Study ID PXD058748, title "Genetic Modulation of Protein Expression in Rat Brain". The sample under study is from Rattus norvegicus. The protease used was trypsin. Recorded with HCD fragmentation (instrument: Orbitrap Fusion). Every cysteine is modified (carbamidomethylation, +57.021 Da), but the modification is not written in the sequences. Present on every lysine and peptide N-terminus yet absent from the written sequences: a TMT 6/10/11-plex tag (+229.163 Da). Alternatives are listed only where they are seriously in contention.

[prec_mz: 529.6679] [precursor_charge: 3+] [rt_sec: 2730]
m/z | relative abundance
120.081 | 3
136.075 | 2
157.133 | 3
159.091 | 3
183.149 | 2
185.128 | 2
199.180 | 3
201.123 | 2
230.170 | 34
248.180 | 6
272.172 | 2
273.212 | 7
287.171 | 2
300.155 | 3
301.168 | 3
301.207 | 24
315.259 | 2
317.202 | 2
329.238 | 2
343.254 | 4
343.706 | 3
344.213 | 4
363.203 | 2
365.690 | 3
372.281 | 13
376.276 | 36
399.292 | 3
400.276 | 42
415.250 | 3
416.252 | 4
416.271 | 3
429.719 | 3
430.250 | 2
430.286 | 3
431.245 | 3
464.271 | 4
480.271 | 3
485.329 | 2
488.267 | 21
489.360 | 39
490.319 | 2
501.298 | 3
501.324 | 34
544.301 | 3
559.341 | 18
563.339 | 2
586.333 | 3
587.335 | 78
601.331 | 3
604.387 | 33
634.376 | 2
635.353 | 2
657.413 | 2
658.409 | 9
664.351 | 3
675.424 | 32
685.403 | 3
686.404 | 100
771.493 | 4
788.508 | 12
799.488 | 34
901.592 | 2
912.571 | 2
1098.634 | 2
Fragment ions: y1 +K = 376.276, y2 +L = 489.360, y3 +D = 604.387, y4 +A = 675.424, y5 +L = 788.508, y6 +I = 901.592, b1 +N = 344.213, b2 +S = 431.245, b3 +G = 488.267, b4 +V = 587.335, b5 +V = 686.404, b6 +I = 799.488, b7 +L = 912.571, b9 +AD = 1098.634, y4-H2O = 657.413, a4 = 559.341, a5 = 658.409, a6 = 771.493, internal LA-CO = 157.133, internal LA = 185.128, internal LAD = 300.155, cleaved tag = 230.170
Putative peptide: NSGVVILADLK - 99%
Mods: only the fixed ones | Formula: C66[13C]8H129N15[15N]2O20 | Error: +0.6 ppm | From protein: Copine-7 (Cpne7, H1UBN0) | Organism: Rattus norvegicus